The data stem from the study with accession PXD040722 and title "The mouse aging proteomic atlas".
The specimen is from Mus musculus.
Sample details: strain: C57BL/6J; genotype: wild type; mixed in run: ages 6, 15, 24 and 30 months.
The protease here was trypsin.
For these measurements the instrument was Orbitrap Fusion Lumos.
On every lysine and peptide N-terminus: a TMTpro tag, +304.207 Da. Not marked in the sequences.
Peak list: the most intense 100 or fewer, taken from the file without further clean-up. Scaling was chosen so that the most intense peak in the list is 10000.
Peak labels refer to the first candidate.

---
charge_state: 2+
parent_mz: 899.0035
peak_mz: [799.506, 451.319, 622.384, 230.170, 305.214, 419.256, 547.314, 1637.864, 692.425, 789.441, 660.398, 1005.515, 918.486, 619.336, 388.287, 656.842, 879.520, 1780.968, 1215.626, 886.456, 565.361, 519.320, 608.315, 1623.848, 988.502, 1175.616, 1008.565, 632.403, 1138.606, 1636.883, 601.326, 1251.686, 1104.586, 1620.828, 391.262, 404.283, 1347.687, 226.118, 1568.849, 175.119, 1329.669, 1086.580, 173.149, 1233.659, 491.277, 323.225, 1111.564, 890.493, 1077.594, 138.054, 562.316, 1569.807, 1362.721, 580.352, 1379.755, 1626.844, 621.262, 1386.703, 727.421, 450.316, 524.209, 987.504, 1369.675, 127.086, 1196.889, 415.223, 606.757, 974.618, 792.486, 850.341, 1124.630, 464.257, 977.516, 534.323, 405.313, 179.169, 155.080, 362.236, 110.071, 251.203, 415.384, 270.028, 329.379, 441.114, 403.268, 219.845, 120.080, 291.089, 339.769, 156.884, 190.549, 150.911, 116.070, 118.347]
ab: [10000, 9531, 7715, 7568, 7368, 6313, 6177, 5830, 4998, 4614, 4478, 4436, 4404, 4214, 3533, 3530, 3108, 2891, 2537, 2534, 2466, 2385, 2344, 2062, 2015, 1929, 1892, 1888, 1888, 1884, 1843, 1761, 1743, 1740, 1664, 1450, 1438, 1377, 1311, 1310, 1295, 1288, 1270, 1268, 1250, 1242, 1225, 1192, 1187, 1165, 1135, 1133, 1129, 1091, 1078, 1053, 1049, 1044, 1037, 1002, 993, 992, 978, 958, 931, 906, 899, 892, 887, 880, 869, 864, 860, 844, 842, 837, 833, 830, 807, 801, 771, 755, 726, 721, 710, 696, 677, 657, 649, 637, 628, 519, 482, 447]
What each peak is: 305.214 = intact tag, 391.262 = a1, 419.256 = b1, 451.319 = y1, 519.320 = a2, 547.314 = b2, 565.361 = y2, 622.384 = y3, 632.403 = a3, 660.398 = b3, 789.441 = b4, 792.486 = y5, 879.520 = y6, 890.493 = precursor-NH3 2+, 918.486 = b5, 977.516 = a6, 987.504 = b6-H2O, 1005.515 = b6, 1008.565 = y7, 1086.580 = b7-H2O, 1104.586 = b7, 1175.616 = b8, 1215.626 = b9-NH3, 1233.659 = y9-NH3, 1329.669 = b10-NH3
Shortlist:
#1 NQLEESVAGNK, 99%
Modifications: only the fixed ones
Molecular formula: C64[13C]14H131N17[15N]4O26
Monoisotopic mass: 1795.9925 Da
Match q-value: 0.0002
Source protein: Thyroid hormone receptor interactor 11 (Trip11, B2RY51)
Position in protein: 691-701
Species: Mus musculus